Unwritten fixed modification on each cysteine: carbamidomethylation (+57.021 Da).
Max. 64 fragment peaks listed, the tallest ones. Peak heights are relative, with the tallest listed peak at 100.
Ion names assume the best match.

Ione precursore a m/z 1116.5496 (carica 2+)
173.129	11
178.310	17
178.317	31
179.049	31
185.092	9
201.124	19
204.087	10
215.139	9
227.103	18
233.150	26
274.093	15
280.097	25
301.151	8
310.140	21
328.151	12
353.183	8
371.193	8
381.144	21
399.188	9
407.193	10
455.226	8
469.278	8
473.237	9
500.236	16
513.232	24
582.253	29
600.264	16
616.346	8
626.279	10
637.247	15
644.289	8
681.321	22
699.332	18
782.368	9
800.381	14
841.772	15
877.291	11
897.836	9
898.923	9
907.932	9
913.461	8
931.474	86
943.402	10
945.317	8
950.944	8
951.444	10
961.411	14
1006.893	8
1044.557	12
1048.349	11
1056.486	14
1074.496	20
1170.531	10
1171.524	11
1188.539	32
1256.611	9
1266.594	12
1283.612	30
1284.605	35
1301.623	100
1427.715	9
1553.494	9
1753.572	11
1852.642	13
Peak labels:
y2	233.150
y9	931.474
y10	1044.557
b2	185.092
b4	371.193
b5	500.236
b7	644.289
b10	961.411
b11	1074.496
b12	1188.539
b13	1301.623
y2-H2O	215.139
y9-H2O	913.461
b4-H2O	353.183
b7-H2O	626.279
b10-H2O	943.402
b11-H2O	1056.486
b12-H2O	1170.531
b13-H2O	1283.612
b13-NH3	1284.605
int(VT-CO)	173.129
int(VT)	201.124
int(PE)	227.103
int(NSV)	301.151
int(PET-H2O)	310.140
int(PET)	328.151
int(PETA)	399.188
int(PETAN)	513.232
int(PETANS)	600.264
Interpretation: SPSVEGSSTELNLPETANSVTL (very likely)
PTMs: none
Mass error: +1.9 ppm
Matched intensity: 56%
Backbone bonds with an ion: 9 of 21
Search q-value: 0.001
From protein: Fibronectin (FN1, P02751)
Position in protein: 846-867
Organism: Homo sapiens
Residues whose order the peaks leave open: S1-P2, S3-V4, G6-S7, S8-E10, P14-V20, T21-L22

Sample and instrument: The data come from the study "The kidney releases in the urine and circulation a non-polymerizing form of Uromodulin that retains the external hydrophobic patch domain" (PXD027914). Species: Homo sapiens. Sample details: method: Orbitrap Fusion Lumos, chymotrypsin digest, EThcD. Peptides were generated by digestion with chymotrypsin. Fragmented using HCD.